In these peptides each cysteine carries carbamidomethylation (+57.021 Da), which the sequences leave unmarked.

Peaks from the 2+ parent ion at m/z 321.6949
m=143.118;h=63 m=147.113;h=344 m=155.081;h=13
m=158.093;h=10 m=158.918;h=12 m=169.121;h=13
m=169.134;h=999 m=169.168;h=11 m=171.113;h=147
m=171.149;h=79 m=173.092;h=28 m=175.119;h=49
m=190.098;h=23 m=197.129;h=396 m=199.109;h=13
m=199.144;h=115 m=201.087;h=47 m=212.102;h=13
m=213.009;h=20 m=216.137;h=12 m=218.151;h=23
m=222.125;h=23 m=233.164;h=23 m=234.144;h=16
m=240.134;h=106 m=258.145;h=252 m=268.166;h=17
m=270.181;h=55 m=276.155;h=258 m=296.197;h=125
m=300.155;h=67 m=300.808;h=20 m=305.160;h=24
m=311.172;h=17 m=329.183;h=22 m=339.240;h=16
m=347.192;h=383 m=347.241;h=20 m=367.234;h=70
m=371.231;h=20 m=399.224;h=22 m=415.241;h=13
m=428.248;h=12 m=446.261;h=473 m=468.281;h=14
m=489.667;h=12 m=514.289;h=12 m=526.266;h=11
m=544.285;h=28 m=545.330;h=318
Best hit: GLPVSLG, uncertain or GIPVSLG, outside chance
The sequence fits with Ile and with Leu.
Precursor neutral mass: 641.375 Da
Fragment ions under the best match:
  143.12 a2
  171.11 b2
  258.15 y3-H2O
  268.17 b3
  276.16 y3
  339.24 a4
  367.23 b4

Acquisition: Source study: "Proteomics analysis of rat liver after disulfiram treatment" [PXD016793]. The biological material was derived from Rattus norvegicus. Sample conditions: strain: Sprague-Dawley; material: liver; treatment: disulfiram; dose: 100 mg/kg body weight; medium: standard diet; time: 12 weeks. Protease: trypsin. Acquisition: HCD on Q Exactive.